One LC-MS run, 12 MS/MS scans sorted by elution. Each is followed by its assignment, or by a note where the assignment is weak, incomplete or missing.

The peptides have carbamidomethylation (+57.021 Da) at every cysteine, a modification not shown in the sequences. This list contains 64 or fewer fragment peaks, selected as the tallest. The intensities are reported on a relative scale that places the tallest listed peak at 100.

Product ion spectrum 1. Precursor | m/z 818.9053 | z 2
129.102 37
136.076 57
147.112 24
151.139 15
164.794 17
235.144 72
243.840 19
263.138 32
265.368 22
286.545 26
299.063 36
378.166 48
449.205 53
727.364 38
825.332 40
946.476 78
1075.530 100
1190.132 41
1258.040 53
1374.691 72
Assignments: 147.112: y_1+ +K | 946.476: y_9+ | 1075.530: y_10+ +E | 1374.691: y_13+ +DAI | 263.138: b_2+ +YV | 378.166: b_3+ +D | 449.205: b_4+ +A | 129.102: y_1-H2O+ | 235.144: a_2+ | 136.076: imm. Y
Best candidate: YVDAIEAEKAAEAEK, probable
PTMs: none; Molecular formula: C71H113N17O27; Cleavages seen: 6 of 14; Protein match: Proteasome subunit alpha type (PRE6, A0A1D8PSS4); Protein's organism: Candida albicans; Order not shown by the fragments: Y1-V2, A7-E14

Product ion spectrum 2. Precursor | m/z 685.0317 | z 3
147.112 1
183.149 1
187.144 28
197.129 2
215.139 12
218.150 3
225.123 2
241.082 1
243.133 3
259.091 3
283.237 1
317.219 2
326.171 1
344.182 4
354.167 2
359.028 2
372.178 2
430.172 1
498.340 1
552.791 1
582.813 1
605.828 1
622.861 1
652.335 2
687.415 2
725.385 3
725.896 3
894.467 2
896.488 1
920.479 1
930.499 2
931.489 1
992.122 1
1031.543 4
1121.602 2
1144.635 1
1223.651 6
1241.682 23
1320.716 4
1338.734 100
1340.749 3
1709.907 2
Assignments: 147.112: y_1+ +K | 218.150: y_2+ +A | 317.219: y_3+ +V | 687.415: y_6+ +NKQ | 930.499: y_8+ +QD | 1031.543: y_9+ +T | 1144.635: y_10+ +L | 1241.682: y_11+ +P | 1338.734: y_12+ +P | 1709.907: y_15+ +LEE | 215.139: b_2+ +TI | 344.182: b_3+ +E | 1320.716: y_12-H2O+ | 725.385: y_13-H2O++ | 197.129: b_2-H2O+ | 326.171: b_3-H2O+ | 187.144: a_2+ | 225.123: internal-IE-H2O | 241.082: internal-EE-H2O | 243.133: internal-IE | 259.091: internal-EE | 354.167: internal-ELE-H2O | 372.178: internal-ELE | 652.335: internal-PPLTQD
Best candidate: TIELEEPPLTQDNKQVAK, secure
PTMs: none; Molecular formula: C89H149N23O32; Cleavages seen: 11 of 17; Protein match: Mitochondrial thiamine pyrophosphate carrier 1 (YMC1, Q59WC2); Protein's organism: Candida albicans; Order not shown by the fragments: T1-I2, L4-E6, Q11-D12, N13-Q15

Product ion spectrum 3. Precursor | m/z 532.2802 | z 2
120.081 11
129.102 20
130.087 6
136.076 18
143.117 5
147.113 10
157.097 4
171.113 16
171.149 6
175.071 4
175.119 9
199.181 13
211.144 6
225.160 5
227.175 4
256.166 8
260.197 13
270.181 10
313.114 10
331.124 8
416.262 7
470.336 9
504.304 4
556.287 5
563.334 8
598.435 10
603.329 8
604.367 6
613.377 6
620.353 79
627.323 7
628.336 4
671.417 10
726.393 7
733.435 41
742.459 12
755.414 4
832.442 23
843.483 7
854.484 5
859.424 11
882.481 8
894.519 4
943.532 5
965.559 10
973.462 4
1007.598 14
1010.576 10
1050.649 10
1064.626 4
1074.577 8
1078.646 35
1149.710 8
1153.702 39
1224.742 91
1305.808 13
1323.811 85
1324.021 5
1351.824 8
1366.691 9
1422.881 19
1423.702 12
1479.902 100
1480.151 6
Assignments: 175.119: y_1+ +R | 416.262: y_3+ +LQ | 563.334: y_4+ +F | 620.353: y_5+ +G | 733.435: y_6+ +I | 331.124: b_3+ +DSQ | 603.329: y_5-NH3+ | 313.114: b_3-H2O+ | 175.071: a_2+ | 120.081: imm. F
Best candidate: DSQIGFLQR, secure
PTMs: none; Molecular formula: C46H74N14O15; Cleavages seen: 5 of 8; Protein match: FAD synthase (FAD1, A0A1D8PED9); Protein's organism: Candida albicans; Order not shown by the fragments: D1-Q3, L7-Q8

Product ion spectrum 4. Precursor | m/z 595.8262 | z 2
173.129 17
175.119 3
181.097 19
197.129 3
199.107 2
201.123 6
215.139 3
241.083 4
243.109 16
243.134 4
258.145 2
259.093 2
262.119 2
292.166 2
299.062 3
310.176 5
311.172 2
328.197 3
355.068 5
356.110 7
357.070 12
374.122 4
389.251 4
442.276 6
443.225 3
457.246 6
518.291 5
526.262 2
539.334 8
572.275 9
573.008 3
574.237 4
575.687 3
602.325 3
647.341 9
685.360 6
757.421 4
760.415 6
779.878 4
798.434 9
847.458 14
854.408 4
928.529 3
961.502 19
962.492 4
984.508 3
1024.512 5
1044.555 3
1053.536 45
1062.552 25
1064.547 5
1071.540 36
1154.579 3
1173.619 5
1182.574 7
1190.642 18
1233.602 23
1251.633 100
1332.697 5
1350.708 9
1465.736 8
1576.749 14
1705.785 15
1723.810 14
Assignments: 310.176: y_2+ +YK | 457.246: y_3+ +F | 572.275: y_4+ +D | 685.360: y_5+ +I | 798.434: y_6+ +L | 961.502: y_7+ +Y | 1062.552: y_8+ +T | 1044.555: b_8+ | 292.166: y_2-H2O+ | 1190.642: precursor+
Best candidate: KTYLIDFYK, probable
PTMs: none; Molecular formula: C59H87N11O15; Cleavages seen: 8 of 8; Protein match: Mitochondrial 54S ribosomal protein YmL11 (CAALFM_C404820CA, Q5A693); Protein's organism: Candida albicans; Order not shown by the fragments: none

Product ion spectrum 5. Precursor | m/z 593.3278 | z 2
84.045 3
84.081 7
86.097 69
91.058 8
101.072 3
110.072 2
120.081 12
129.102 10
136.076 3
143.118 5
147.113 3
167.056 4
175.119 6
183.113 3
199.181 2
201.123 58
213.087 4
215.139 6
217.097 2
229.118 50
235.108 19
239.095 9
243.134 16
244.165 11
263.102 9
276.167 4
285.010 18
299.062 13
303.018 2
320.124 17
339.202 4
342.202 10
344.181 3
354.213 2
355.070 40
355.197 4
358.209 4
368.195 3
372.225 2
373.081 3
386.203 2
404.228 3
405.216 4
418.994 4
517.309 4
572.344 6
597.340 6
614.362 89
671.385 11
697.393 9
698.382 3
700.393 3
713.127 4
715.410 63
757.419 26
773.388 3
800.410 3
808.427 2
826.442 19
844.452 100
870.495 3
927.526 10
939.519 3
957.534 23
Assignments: 175.119: y_1+ +R | 276.167: y_2+ +T | 404.228: y_3+ +Q | 517.309: y_4+ +L | 614.362: y_5+ +P | 715.410: y_6+ +T | 358.209: y_6++ | 844.452: y_7+ +E | 957.534: y_8+ +I | 229.118: b_2+ +DL | 342.202: b_3+ +I | 597.340: y_5-NH3+ | 697.393: y_6-H2O+ | 698.382: y_6-NH3+ | 826.442: y_7-H2O+ | 939.519: y_8-H2O+ | 201.123: a_2+ | 215.139: internal-IE-CO | 243.134: internal-IE | 339.202: internal-PLQ | 344.181: internal-IET | 84.045: imm. E-H2O | 86.097: imm. L/I | 101.072: imm. Q
Best candidate: DLIETPLQTR, secure
PTMs: none; Molecular formula: C51H88N14O18; Cleavages seen: 8 of 9; Protein match: GTP cyclohydrolase 1 (CAALFM_C504720CA, A0A1D8PP19); Protein's organism: Candida albicans; Order not shown by the fragments: D1-L2

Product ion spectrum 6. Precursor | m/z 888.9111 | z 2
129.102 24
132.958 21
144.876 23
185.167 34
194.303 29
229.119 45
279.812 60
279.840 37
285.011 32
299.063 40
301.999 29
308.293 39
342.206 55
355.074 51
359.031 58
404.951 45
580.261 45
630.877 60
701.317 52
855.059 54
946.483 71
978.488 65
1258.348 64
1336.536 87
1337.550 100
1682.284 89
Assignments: 1336.536: y_12+ | 229.119: b_2+ +LD | 342.206: b_3+ +L | 1337.550: y_12+ iso1
Best candidate: LDLVEDDSAEDGETLR, uncertain

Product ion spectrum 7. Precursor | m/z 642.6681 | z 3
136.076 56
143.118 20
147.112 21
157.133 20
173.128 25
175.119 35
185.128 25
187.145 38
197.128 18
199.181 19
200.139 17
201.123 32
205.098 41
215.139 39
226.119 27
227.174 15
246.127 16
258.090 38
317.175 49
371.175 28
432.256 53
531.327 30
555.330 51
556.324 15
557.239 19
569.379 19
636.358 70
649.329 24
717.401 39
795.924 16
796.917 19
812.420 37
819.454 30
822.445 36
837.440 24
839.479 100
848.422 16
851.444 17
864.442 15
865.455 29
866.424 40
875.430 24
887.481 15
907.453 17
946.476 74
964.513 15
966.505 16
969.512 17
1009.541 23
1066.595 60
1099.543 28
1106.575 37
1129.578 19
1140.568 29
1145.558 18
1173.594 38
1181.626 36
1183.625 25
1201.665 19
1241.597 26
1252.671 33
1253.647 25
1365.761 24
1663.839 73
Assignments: 147.112: y_1+ +K | 555.330: y_5+ | 839.479: y_8+ +GNI | 1066.595: y_11+ +GGI | 1181.626: y_12+ +D | 1252.671: y_13+ +A | 1365.761: y_14+ +I | 205.098: b_2+ +FG | 822.445: y_8-NH3+ | 371.175: internal-PCI | 557.239: internal-PCIAD
Best candidate: FGVPCIADGGIGNIGHITK, probable
PTMs: only the fixed ones; Molecular formula: C85H136N24O25S; Cleavages seen: 8 of 18; Protein match: Inosine-5'-monophosphate dehydrogenase (IMH3, Q59Q46); Protein's organism: Candida albicans; Order not shown by the fragments: F1-G2, V3-C5, G9-I11, G12-I14, G15-T18

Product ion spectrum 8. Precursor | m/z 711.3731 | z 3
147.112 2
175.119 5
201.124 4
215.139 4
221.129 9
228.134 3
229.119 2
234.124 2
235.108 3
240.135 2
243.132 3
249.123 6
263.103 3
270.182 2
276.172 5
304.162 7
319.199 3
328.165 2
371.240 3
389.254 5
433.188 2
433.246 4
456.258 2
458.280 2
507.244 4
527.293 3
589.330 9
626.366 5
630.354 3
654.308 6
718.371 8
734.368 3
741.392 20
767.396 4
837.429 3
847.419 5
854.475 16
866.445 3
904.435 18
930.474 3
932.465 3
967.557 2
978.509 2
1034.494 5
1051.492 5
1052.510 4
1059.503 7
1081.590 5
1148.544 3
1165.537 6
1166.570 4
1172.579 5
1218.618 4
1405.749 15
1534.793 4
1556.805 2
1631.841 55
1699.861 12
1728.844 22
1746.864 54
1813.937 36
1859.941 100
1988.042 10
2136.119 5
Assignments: 147.112: y_1+ +K | 319.199: y_3+ +TA | 433.246: y_4+ +N | 589.330: y_6+ +GV | 718.371: y_7+ +E | 847.419: y_8+ +E | 904.435: y_9+ +G | 1051.492: y_10+ +F | 1165.537: y_11+ +N | 456.258: b_4+ | 527.293: b_5+ +A | 626.366: b_6+ +V | 741.392: b_7+ +D | 854.475: b_8+ +I | 967.557: b_9+ +I | 1081.590: b_10+ +N | 1699.861: b_16+ | 1813.937: b_17+ +N | 201.124: y_2-NH3+ | 1034.494: y_10-NH3+ | 1148.544: y_11-NH3+ | 270.182: internal-VAV
Best candidate: KNNVAVDIINFGEEGVNTAK, secure
PTMs: none; Molecular formula: C92H150N26O32; Cleavages seen: 14 of 19; Protein match: Proteasome regulatory particle base subunit (RPN10, Q59X29); Protein's organism: Candida albicans; Order not shown by the fragments: K1-V4, G15-V16, T18-A19

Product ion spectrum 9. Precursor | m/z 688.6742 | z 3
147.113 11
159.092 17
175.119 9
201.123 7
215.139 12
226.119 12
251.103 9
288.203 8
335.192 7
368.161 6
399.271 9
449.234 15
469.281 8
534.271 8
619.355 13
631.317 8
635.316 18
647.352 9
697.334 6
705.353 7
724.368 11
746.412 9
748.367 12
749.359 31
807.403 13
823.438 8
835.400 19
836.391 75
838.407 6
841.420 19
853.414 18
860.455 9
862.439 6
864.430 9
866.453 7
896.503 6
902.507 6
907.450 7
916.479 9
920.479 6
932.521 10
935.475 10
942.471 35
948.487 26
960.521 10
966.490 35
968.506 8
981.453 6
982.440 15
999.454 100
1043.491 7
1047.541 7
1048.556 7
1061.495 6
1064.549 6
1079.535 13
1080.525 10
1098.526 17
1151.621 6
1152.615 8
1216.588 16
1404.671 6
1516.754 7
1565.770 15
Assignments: 147.113: y_1+ +K | 335.192: y_3+ +TS | 449.234: y_4+ +N | 635.316: y_5+ +W | 749.359: y_6+ +N | 836.391: y_7+ +S | 999.454: y_8+ +Y | 1098.526: y_9+ +V | 853.414: b_7+ | 966.490: b_8+ +L | 159.092: y_3-H2O++ | 981.453: y_8-H2O+ | 631.317: b_5-H2O+ | 835.400: b_7-H2O+ | 948.487: b_8-H2O+ | 1047.541: b_9-H2O+ | 215.139: a_2+ | 251.103: internal-YS | 368.161: internal-YGF
Best candidate: ELDKYGFLVYSNWNTSK, secure
PTMs: none; Molecular formula: C96H138N22O29; Cleavages seen: 9 of 16; Protein match: pyridoxal 5'-phosphate synthase (PDX3, A0A1D8PSU2); Protein's organism: Candida albicans; Order not shown by the fragments: E1-F7, T15-S16

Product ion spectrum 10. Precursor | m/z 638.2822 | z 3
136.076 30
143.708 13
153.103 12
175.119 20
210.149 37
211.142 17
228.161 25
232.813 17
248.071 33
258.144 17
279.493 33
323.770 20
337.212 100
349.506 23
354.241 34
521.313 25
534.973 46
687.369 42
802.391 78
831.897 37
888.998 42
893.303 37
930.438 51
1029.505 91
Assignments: 175.119: y_1+ +R | 687.369: y_5+ | 802.391: y_6+ +D | 930.438: y_7+ +Q | 1029.505: y_8+ +V | 248.071: b_2+ +CS
Best candidate: CSECFSIVQDFLHDR, probable
PTMs: only the fixed ones; Molecular formula: C81H121N23O27S2; Cleavages seen: 6 of 14; Protein match: FAD synthase (FAD1, A0A1D8PED9); Protein's organism: Candida albicans; Order not shown by the fragments: C1-S2, E3-I7, F11-D14

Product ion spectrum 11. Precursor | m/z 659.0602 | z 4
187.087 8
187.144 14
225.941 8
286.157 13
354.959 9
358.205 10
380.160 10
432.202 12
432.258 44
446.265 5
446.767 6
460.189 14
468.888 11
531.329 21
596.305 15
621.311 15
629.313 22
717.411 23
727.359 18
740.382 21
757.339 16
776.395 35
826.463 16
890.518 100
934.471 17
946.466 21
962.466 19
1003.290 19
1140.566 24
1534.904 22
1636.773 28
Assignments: 432.258: y_4+ | 531.329: y_5+ +V | 717.411: y_6+ +W | 946.466: y_8+ +ND | 1140.566: y_10+ +GH | 621.311: y_11++ +T | 286.157: b_2+ +VW | 460.189: internal-IGEC
Best candidate: VWNTIGECM[+15.9949]ATLTGHNDWVSAVR, probable
PTMs: oxidation on M9; Molecular formula: C113H173N33O36S2; Cleavages seen: 7 of 22; Protein match: Small ribosomal subunit protein RACK1 (ASC1, P83774); Protein's organism: Candida albicans; Order not shown by the fragments: V1-W2, N3-L12, G14-H15, N16-D17, S20-R23

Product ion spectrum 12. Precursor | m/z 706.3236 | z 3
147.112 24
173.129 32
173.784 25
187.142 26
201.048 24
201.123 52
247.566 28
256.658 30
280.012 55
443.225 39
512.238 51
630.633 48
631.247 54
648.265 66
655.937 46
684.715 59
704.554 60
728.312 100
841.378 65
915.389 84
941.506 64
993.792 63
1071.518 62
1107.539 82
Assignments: 147.112: y_1+ +K | 512.238: y_4+ +DSY | 728.312: y_6+ +SE | 841.378: y_7+ +L | 648.265: b_6+ | 631.247: b_6-NH3+ | 915.389: b_9-H2O+
Best candidate: QAFDDAVADLETLSEDSYK, probable
PTMs: none; Molecular formula: C91H137N21O37; Cleavages seen: 5 of 18; Protein match: 14-3-3 protein homolog (BMH1, O42766); Protein's organism: Candida albicans; Order not shown by the fragments: Q1-A6, V7-T12, S14-E15, D16-Y18

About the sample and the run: The sample is from Candida albicans. The study develops mass spectrometry and bioinformatics pipelines to detect low-level amino acid misincorporation across the Candida albicans proteome. It compares a wild-type strain with an engineered strain that misincorporates leucine at high levels at CUG codons. Each lysate was split into 8 gel fractions, and the fractions were reinjected using exclusion lists. Sample details: strain: T0; genotype: wild type; material: cells; medium: YPD; time: exponential phase (OD 1.0-1.5). Proteolytic enzyme: trypsin. Instrument: Q Exactive.